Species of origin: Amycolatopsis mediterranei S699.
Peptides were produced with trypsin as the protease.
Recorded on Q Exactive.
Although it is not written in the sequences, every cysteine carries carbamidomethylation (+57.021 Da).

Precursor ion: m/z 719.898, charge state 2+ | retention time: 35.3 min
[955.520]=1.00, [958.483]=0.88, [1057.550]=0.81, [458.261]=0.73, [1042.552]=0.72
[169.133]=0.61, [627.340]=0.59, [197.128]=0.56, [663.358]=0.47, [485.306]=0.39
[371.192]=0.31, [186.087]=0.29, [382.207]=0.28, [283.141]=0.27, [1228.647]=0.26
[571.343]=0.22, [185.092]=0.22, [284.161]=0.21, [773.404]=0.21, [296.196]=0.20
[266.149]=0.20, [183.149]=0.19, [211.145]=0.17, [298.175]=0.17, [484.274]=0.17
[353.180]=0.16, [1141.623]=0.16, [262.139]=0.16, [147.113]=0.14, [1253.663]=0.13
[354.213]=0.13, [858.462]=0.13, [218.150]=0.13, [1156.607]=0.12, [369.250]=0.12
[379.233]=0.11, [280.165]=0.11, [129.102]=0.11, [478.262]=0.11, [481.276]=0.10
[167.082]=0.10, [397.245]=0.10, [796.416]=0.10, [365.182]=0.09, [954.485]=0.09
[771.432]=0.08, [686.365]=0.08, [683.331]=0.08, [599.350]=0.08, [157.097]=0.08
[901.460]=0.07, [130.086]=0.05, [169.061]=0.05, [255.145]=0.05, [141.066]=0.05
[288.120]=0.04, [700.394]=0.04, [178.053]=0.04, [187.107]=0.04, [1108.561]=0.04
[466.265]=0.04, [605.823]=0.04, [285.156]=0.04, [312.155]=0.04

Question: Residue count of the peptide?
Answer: Number of residues: 15.

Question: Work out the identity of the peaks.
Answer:
- y1-H2O, 129.102
- y1-NH3, 130.086
- y1, 147.113
- a2, 183.149
- b2, 211.145
- y2, 218.150
- internal PSV-H2O, 266.149
- b3-H2O, 280.165
- internal PSV, 284.161
- b3, 298.175
- a4, 369.250
- internal PSVS, 371.192
- b4-H2O, 379.233
- b4, 397.245
- b5-H2O, 466.265
- y10^2, 478.262
- b5, 484.274
- y5, 485.306
- y6, 599.350
- y13-H2O^2, 605.823
- y14^2, 663.358
- y7, 700.394
- y8, 771.432
- y9, 858.462
- b10, 954.485
- y10, 955.520
- y11, 1042.552
- b12, 1108.561
- y12, 1141.623
- y13, 1228.647

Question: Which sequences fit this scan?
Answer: IPSVSPSATNPGLAK
Est. probability: 99%
Likely interfering peptide: ANPVVGQSDLPVDK, charge 2, m/z 719.88; its peaks: b2 186.087, y2 262.139, b3 283.141, b4 382.207, y4 458.261, b5 481.276, y5 571.343, y7 773.404, y8 901.460, y9 958.483, y10 1057.550, y12 1253.663